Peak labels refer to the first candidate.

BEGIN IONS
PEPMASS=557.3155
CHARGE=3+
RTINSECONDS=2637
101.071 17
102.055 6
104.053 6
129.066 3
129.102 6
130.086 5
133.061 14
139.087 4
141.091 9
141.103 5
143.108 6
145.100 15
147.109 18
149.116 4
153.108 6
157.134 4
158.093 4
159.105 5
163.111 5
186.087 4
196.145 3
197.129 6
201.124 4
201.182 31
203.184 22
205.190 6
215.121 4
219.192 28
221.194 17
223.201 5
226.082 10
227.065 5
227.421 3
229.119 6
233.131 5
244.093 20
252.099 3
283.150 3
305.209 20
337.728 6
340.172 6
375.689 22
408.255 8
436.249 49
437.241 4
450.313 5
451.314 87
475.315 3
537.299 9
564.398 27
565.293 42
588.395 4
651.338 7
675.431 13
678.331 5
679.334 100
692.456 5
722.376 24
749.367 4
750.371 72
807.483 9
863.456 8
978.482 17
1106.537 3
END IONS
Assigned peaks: 451.314 -> y1 +K[+304.2054], 564.398 -> y2 +L, 692.456 -> y3 +Q, 807.483 -> y4 +D, 436.249 -> b1 +[+304.2054]-M, 565.293 -> b2 +E, 679.334 -> b3 +N, 750.371 -> b4 +A, 863.456 -> b5 +L, 978.482 -> b6 +D, 1106.537 -> b7 +Q, 675.431 -> y3-NH3, 408.255 -> a1, 537.299 -> a2, 651.338 -> a3, 722.376 -> a4, 158.093 -> int. NA-CO, 186.087 -> int. NA, 201.124 -> int. LD-CO, 226.082 -> int. EN-H2O, 229.119 -> int. LD, 244.093 -> int. EN, 101.071 -> Imm-Q, 102.055 -> Imm-E, 104.053 -> Imm-M, 305.209 -> whole tag
Candidate: [+304.2054]-MENALDQLK[+304.2054]
Probability: 0.99
Mods: an iTRAQ 8-plex tag on the N-terminus and an iTRAQ 8-plex tag on K9 | Molecular formula: C58[13C]14H124N18[15N]2O22S | Monoisotopic mass: 1668.9330 Da | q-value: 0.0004 | Observed mass: 1668.925 Da | Residues the ladder does not order: none

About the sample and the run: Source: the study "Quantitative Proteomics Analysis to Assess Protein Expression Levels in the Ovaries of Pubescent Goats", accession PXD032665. Derived from Capra hircus. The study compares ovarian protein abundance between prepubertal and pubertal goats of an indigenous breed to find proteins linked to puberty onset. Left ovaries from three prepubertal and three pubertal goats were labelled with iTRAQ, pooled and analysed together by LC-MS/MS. Sample details: strain: Anhui white goat; material: ovary; itraq mix: prepubertal and pubertal ovaries. Enzyme used for proteolysis: trypsin. Source instrument: Q Exactive HF.